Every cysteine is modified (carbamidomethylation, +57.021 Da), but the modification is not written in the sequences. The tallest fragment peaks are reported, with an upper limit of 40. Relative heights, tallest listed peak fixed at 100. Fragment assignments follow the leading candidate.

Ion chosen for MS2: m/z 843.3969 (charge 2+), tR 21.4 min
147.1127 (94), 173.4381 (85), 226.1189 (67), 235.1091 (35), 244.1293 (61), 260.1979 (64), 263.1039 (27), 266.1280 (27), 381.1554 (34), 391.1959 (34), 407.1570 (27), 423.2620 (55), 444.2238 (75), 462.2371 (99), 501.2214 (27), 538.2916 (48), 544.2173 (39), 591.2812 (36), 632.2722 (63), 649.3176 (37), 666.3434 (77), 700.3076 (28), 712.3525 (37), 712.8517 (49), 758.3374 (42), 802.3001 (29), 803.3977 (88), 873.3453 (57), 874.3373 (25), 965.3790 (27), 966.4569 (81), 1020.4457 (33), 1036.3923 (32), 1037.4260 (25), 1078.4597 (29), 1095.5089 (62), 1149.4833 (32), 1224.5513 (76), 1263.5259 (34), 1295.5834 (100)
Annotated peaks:
- 147.1127: y1 +K
- 260.1979: y2 +L
- 423.2620: y3 +Y
- 538.2916: y4 +D
- 666.3434: y5 +Q
- 803.3977: y6 +H
- 966.4569: y7 +Y
- 1095.5089: y8 +E
- 1224.5513: y9 +E
- 1295.5834: y10 +A
- 712.3525: y11++ +K
- 263.1039: b2 +FD
- 391.1959: b3 +K
- 462.2371: b4 +A
- 591.2812: b5 +E
- 1020.4457: b8 +EYH
- 1263.5259: b10 +QD
- 632.2722: b10++
- 649.3176: y5-NH3
- 444.2238: b4-H2O
- 235.1091: a2
- 244.1293: internal DK
- 381.1554: internal HQD
- 407.1570: internal QDY
- 544.2173: internal YHQD
- 712.8517: y11++ isotope
Interpretation: FDKAEEYHQDYLK
How sure: 0.99
Calculated monoisotopic mass: 1684.7733 Da | Share of listed intensity explained: 73% | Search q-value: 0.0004 | Residues the ladder does not order: F1-D2

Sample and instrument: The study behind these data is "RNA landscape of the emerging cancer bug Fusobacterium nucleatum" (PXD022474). Biological source: Fusobacterium nucleatum subsp. nucleatum ATCC 23726. The sample was digested using trypsin. Instrument: Orbitrap Fusion; fragmentation: HCD.